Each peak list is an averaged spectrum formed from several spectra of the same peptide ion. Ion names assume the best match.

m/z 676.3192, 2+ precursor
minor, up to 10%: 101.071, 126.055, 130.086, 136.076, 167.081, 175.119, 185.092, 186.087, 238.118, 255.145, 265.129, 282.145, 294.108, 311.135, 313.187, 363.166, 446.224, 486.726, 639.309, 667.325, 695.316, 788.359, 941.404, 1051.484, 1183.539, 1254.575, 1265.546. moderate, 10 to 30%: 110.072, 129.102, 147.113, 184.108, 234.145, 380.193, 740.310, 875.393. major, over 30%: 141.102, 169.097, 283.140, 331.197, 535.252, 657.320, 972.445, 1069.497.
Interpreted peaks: 147.113 (y1), 234.145 (y2), 331.197 (y3), 446.224 (y4), 657.320 (y6), 788.359 (y7), 875.393 (y8), 972.445 (y9), 486.726 (y9^2+), 1069.497 (y10), 535.252 (y10^2+), 1183.539 (y11), 1254.575 (y12), 169.097 (b2), 283.140 (b3), 380.193 (b4), 695.316 (b7), 129.102 (y1-H2O), 130.086 (y1-NH3), 313.187 (y3-H2O), 639.309 (y6-H2O), 1051.484 (y10-H2O), 265.129 (b3-H2O), 363.166 (b4-NH3), 141.102 (a2), 255.145 (a3), 667.325 (a7), 167.081 (internal PS-H2O), 185.092 (internal PS), 186.087 (internal AN), 282.145 (internal PPS)
Best hit: PANPPSMPNDPSK - confident, 99%
PTMs: none
Chemical formula: C57H90N16O20S
Theoretical neutral mass: 1350.6238 Da
Share of listed intensity explained: 88%
Backbone bonds with an ion: 11 of 12
From protein: Glucose-1-phosphate adenylyltransferase (glgC, P0A6V1)
Position in protein: 196-208
Stretches of unproven order: P8-N9

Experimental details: In terms of species, the sample is from Escherichia coli. Fragmentation was done with HCD.